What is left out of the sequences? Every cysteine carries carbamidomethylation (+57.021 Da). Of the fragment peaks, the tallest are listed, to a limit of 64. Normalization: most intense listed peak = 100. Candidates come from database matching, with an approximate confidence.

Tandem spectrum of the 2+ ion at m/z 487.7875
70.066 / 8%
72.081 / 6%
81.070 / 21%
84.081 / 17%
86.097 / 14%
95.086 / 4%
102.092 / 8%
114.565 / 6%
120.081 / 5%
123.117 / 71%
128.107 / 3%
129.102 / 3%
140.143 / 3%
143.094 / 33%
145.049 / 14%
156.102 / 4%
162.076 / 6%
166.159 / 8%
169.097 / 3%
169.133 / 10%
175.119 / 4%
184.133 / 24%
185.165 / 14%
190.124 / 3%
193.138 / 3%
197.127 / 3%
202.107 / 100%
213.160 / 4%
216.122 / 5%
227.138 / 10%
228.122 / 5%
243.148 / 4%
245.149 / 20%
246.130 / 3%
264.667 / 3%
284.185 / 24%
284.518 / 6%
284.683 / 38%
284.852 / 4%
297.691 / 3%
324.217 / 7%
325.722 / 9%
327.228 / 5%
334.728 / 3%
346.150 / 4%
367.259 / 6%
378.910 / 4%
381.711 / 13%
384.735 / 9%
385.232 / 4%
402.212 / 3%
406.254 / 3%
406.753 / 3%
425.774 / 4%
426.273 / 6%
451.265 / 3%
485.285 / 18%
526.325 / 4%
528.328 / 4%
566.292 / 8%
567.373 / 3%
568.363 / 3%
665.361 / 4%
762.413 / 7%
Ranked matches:
* VLPVDYLR [90%]
Monoisotopic mass: 973.5597 Da; Backbone bonds with an ion: 5 of 7; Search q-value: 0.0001; Neutral mass: 973.560 Da; Order not shown by the fragments: V1-L2, Y6-L7
Fragment annotation: 175.119 = y1; 451.265 = y3; 566.292 = y4; 665.361 = y5; 762.413 = y6; 381.711 = y6^2; 213.160 = b2; 185.165 = a2; 70.066 = immonium P; 72.081 = immonium V; 86.097 = immonium L/I

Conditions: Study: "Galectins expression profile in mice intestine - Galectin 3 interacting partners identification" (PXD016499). The sample derives from Mus musculus. The digest was prepared with trypsin. The spectra were recorded with HCD fragmentation.